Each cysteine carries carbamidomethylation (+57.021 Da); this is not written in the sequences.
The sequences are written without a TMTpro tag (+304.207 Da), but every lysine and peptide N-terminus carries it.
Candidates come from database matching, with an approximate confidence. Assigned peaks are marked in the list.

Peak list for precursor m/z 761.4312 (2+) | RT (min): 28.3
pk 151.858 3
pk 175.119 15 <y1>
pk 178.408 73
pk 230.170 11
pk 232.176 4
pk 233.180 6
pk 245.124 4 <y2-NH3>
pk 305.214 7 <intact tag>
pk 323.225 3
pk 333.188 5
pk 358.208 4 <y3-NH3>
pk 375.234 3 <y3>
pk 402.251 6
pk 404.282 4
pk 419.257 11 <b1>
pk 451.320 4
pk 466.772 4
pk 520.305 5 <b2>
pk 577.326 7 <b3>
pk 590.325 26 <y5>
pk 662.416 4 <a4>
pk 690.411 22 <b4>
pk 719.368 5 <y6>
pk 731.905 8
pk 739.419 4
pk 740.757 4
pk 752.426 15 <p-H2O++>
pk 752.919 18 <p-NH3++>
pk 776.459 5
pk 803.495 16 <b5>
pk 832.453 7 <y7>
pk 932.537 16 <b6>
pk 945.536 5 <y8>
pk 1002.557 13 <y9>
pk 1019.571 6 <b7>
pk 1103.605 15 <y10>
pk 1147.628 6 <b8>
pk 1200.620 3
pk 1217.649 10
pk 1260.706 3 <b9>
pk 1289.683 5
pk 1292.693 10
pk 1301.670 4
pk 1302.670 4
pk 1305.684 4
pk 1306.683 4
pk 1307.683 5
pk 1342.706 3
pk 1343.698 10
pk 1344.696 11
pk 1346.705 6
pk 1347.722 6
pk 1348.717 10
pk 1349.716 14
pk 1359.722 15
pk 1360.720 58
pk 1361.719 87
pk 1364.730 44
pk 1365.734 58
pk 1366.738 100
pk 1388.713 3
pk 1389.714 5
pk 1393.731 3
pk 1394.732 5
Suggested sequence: NTGLLESQLSR (high, 99%)
Explained intensity: 27%
Cleavages seen: 10 of 10
Source protein: TNF receptor-associated factor 3 (TRAF3, Q13114)
Residues: 377-387
Precursor neutral mass: 1520.848 Da
Order not shown by the fragments: none

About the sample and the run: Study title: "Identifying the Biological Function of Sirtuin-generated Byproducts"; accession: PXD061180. In terms of species, the sample is from Homo sapiens. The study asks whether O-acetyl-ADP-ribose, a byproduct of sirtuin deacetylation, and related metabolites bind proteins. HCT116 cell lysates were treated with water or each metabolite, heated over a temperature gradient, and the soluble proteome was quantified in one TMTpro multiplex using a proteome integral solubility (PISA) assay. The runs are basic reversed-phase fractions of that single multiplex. Experimental condition: strain: HCT116; material: cell lysate; extract: soluble fraction after 48-58 °C heat gradient; multiplexed treatments: water control, O-acetyl-ADP-ribose, ADP-ribose, nicotinamide, NAD, AMP (1 mM each). The enzyme used for digestion was trypsin. The measurements used Orbitrap Fusion Lumos as the mass spectrometer and HCD for fragmentation.